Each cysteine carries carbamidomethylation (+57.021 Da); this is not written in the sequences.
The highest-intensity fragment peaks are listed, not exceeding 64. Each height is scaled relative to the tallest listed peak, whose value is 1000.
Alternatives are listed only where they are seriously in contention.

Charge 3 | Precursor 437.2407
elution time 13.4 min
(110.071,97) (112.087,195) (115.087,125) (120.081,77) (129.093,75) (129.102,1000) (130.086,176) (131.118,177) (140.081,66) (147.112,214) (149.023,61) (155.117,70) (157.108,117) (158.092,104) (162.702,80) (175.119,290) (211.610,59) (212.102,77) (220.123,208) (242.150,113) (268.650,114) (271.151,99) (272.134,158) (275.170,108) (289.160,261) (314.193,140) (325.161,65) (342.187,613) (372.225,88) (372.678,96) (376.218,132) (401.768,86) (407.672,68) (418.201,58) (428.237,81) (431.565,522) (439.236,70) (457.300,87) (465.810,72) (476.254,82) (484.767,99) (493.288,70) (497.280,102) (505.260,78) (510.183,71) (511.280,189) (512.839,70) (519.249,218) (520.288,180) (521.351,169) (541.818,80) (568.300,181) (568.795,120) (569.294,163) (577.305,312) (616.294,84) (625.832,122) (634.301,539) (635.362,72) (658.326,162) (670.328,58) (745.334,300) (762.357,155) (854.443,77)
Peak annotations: 175.12 y1 +R | 289.16 y2 +N | 418.20 y3 +E | 519.25 y4 +T | 484.77 y8++ | 520.29 y9++ +A | 577.31 y10++ +N | 271.15 b2 +RN | 342.19 b3 +A | 439.24 b4 +P | 220.12 b4++ | 268.65 b5++ +P | 635.36 b6 +V | 511.28 b9++ +RTE | 568.30 b10++ +N | 157.11 y1-H2O | 158.09 y1-NH3 | 272.13 y2-NH3 | 658.33 y5-NH3 | 854.44 y7-NH3 | 476.25 y8-NH3++ | 568.80 y10-NH3++ | 325.16 b3-NH3 | 211.61 b4-NH3++ | 314.19 a3 | 431.57 parent-NH3+++ | 112.09 immonium R-NH3 | 569.29 y10-NH3++ 13C
Top candidate: RNAPPVRTENR [confident, 99%]
Modified residues: none
Elemental formula: C53H92N22O17
Bond coverage: 10 of 10
Source protein: Serine/arginine-rich splicing factor 5 (SRSF5, Q13243)
Position in protein: 99-109
Measured neutral mass: 1308.700 Da

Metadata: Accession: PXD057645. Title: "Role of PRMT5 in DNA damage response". The sample was sourced from Homo sapiens. The study examines PRMT5, a symmetric arginine dimethyltransferase, and its interacting nuclear and mitochondrial proteins in human cells, and evaluates arginine methylation of these partners. Digestion: trypsin. The peptide ions were fragmented by HCD; the mass spectrometer was Orbitrap Exploris 240.